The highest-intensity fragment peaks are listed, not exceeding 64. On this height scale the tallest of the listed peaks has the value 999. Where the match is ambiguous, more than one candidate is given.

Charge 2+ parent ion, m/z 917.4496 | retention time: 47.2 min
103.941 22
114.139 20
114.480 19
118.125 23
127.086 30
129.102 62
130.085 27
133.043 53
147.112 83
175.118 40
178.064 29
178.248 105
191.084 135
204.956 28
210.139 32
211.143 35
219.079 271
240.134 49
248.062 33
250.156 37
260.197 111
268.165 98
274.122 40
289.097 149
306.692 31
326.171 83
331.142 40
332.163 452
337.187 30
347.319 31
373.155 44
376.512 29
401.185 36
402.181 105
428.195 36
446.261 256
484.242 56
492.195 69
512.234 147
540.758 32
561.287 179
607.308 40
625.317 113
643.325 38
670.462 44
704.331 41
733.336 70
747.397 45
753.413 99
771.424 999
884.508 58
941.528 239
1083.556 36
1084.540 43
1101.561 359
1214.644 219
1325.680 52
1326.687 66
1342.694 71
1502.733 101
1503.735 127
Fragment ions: 771.424 is y_7 | 332.163 is b_3 | 1101.561 is y_10 | 219.079 is b_2 | 446.261 is y_4 | 941.528 is y_9 | 1214.644 is y_11 | 561.287 is y_5 | 289.097 is int(C[Carbamidomethyl]Q) | 512.234 is int(PLDGE) | 191.084 is a_2 | 1503.735 is y_13 iso1 | 625.317 is int(PLDGEL) | 260.197 is y_2 | 402.181 is int(LC[Carbamidomethyl]Q) | 1502.733 is y_13 | 753.413 is y_7-H2O | 268.165 is b_3-CH4SO | 326.171 is int(PLD) | 147.112 is y_1 | 1342.694 is y_12 | 733.336 is b_6 | 492.195 is b_4 | 1326.687 is y_12-NH3 iso1 | 129.102 is y_1-H2O | 884.508 is y_8 | 133.043 is imm(C(cam)) | 1325.680 is y_12-NH3 | 1084.540 is y_10-NH3 | 331.142 is int(LC[Carbamidomethyl]G) | 274.122 is int(LC[Carbamidomethyl]) | 428.195 is b_4-CH4SO | 1083.556 is y_10-H2O | 211.143 is int(LP) | 130.085 is y_1-NH3
Possible identities:
1. M[Oxidation]ALC[Carbamidomethyl]QLC[Carbamidomethyl]GLPLDGELK (99%)
Formula: C77H132N20O25S3; Theoretical neutral mass: 1832.8835 Da; Precursor error: +0.6 ppm; Explained intensity: 84%; Taxon: Prevotella intermedia; Residues the ladder does not order: M1-A2, P10-L11, G13-E14

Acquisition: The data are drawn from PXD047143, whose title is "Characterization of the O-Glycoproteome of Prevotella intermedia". The sample was taken from Prevotella intermedia ATCC 25611 = DSM 20706. Recorded for this sample: strain: ATCC 25611. Digestion protease: trypsin. The measurements were made on Orbitrap Fusion Lumos.